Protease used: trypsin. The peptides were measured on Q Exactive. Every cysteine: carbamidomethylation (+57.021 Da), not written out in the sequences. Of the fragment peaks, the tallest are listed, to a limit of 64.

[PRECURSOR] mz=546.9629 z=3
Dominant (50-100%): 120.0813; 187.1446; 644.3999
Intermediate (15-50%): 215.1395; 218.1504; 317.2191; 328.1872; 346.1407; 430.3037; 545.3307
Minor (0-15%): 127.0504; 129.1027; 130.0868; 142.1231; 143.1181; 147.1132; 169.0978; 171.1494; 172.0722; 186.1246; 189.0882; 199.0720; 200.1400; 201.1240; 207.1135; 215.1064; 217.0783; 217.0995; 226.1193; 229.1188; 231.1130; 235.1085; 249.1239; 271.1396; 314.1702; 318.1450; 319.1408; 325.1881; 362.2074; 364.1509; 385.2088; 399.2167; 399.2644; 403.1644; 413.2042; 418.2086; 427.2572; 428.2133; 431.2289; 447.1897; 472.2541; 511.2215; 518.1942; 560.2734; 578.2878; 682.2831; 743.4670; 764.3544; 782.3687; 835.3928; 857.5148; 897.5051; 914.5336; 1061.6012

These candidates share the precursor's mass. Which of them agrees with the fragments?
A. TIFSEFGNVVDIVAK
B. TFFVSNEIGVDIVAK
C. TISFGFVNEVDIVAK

Answer: A

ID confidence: very strong
Ions assigned:
y1	147.1132
y2	218.1504
y3	317.2191
y4	430.3037
y5	545.3307
y6	644.3999
y7	743.4670
y8	857.5148
y9	914.5336
y10	1061.6012
b2	215.1395
b3	362.2074
b5	578.2878
b7	782.3687
y1-H2O	129.1027
y1-NH3	130.0868
y2-H2O	200.1400
y2-NH3	201.1240
y9-NH3	897.5051
b4-H2O	431.2289
b5-H2O	560.2734
a2	187.1446
int GN	172.0722
int FS-CO	207.1135
int FS-H2O	217.0995
int DI	229.1188
int FS	235.1085
int GNV	271.1396
int VVD	314.1702
int FGN	319.1408
int VDI	328.1872
int FSE-H2O	346.1407
int FSE	364.1509
int FGNV	418.2086
int VVDI	427.2572
int NVVD	428.2133
int FSEF	511.2215
F immonium	120.0813